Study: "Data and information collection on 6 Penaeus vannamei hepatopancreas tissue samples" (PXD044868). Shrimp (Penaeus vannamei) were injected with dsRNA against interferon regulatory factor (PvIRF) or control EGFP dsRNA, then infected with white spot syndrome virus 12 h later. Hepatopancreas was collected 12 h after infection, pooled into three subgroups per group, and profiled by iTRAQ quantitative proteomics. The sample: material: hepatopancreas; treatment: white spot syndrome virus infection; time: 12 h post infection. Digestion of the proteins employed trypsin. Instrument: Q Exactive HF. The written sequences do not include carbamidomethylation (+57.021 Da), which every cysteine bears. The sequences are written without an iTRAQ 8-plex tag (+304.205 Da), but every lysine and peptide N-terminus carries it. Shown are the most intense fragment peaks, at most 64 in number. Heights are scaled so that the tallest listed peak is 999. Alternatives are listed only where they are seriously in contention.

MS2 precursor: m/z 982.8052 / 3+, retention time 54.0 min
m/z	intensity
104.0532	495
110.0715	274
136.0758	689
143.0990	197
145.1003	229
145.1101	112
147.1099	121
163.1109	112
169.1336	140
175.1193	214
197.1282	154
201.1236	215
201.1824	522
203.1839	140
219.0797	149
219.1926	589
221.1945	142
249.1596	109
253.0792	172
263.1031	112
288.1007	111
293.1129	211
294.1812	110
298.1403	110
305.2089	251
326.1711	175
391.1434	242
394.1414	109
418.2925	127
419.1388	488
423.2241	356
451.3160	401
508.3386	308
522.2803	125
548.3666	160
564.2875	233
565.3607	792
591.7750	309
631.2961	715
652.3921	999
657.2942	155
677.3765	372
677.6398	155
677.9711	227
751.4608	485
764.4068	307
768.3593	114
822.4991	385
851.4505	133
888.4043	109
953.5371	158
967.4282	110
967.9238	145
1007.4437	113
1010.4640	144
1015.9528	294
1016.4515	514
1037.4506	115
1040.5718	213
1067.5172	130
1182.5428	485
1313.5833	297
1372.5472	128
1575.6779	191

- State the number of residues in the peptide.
  23 residues long.

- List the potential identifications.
  GSDLSSTDDMFDLSMSMAVSGGK - almost certain

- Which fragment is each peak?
  104.0532 imm(M), 391.1434 SSTD internal, 394.1414 DMF internal, 419.1388 STDD internal, 451.3160 y1, 508.3386 y2, 564.2875 b3, 565.3607 y3, 652.3921 y4, 677.3765 b4, 751.4608 y5, 764.4068 b5, 822.4991 y6, 953.5371 y7, 1040.5718 y8, 1067.5172 b8, 1182.5428 b9, 1313.5833 b10, 1575.6779 b12

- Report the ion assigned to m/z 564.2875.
  m/z 564.2875 is labelled b3, which refers to the first 3 residues (GSD), charge 1+.